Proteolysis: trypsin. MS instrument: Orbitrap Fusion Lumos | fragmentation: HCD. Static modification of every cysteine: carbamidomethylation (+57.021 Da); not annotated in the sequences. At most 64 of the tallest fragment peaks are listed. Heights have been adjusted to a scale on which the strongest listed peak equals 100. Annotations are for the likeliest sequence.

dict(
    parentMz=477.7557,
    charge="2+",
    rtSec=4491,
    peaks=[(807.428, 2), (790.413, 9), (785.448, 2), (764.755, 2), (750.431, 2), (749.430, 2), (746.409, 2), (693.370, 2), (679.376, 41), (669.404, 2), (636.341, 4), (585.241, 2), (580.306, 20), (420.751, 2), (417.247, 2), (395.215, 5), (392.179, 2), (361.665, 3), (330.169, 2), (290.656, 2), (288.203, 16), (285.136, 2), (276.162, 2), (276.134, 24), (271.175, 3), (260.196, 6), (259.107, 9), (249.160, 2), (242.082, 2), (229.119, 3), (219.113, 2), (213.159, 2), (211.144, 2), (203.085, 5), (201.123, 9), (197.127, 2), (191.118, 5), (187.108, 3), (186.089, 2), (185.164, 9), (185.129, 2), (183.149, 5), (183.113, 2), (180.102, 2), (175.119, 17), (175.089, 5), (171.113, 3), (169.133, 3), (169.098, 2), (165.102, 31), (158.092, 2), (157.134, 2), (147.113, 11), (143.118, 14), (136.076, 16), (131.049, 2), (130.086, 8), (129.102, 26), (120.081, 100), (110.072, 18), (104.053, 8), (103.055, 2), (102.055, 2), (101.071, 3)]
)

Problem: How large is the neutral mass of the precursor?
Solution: The expression (m/z − 1.00728) × 2 evaluates to 953.497 Da.

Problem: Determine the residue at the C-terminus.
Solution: That is arginine (R).

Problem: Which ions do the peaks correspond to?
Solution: 175.119 = y1, 288.203 = y2, 417.247 = y3, 580.306 = y4, 290.656 = y4^2, 679.376 = y5, 807.428 = y6, 276.134 = b2, 158.092 = y1-NH3, 271.175 = y2-NH3, 790.413 = y6-NH3, 395.215 = y6-H2O^2, 259.107 = b2-NH3, 392.179 = int VYE, 101.071 = imm(Q), 102.055 = imm(E), 120.081 = imm(F), 136.076 = imm(Y)

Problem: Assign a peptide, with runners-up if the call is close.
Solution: FQVYELR
ID confidence: 99%
Could also be: none close

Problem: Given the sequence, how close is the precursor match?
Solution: The error is -0.2 ppm, given a calculated m/z of 477.7558.

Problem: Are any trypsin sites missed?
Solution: None.

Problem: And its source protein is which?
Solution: DNA-directed RNA polymerase I subunit RPA1 (Polr1a, O35134), residues 1319 to 1325.